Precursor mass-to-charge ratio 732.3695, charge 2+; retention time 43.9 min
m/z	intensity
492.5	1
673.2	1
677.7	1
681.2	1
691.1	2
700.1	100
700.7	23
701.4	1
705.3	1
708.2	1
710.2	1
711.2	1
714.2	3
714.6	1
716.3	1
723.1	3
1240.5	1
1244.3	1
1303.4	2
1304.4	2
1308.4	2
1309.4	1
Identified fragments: 723.1 = precursor-H2O(2+)
Peptide call: [+304.2071]-GM[+15.9949]GLGFTSSMR
Assignment confidence: low, 50%
Other possibilities: [+304.2071]-GMGLGFTSSM[+15.9949]R, very low, 10%; something unlisted, low, 40%
Neutral mass: 1462.724 Da

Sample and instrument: Sampled organism(s): Homo sapiens. Digest: trypsin. Spectra from Orbitrap Fusion Lumos, fragmentation method CID. Fragment m/z values are accurate only to about 0.5.